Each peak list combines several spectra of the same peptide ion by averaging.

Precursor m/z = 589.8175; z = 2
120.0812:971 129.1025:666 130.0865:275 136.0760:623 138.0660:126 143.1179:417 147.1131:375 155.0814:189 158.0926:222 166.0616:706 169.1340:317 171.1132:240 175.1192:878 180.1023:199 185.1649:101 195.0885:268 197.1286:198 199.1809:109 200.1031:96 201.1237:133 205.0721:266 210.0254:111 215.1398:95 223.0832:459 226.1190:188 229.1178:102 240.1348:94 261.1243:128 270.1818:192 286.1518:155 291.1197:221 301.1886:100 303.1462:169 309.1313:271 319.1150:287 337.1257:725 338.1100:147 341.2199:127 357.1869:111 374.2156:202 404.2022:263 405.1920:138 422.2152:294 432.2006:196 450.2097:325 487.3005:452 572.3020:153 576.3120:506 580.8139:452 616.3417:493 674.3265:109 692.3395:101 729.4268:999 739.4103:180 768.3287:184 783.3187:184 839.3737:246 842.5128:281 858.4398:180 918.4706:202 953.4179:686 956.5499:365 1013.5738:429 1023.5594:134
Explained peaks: 729.4268 y6, 175.1192 y1, 337.1257 b3, 166.0616 b1, 616.3417 y5, 223.0832 b2, 487.3005 y4, 580.8139 precursor-H2O²⁺, 1013.5738 y9, 956.5499 y8, 450.2097 b4, 422.2152 a4, 319.1150 b3-H2O, 842.5128 y7, 309.1313 a3, 195.0885 a2, 205.0721 b2-H2O, 158.0926 y1-NH3, 374.2156 y3, 432.2006 b4-H2O, 286.1518 y2-NH3, 341.2199 int. NIL, 138.0660 a1, 357.1869 y3-NH3, 674.3265 b6-H2O, 692.3395 b6, 200.1031 int. AQ
Possible sequences:
1) [Formyl]-HGNILEIAQR, probability 99%
Modifications: formylation on the N-terminus
Species: Escherichia coli
Order not shown by the fragments: A8-Q9

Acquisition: Sample organism: Escherichia coli. Fragmentation | HCD.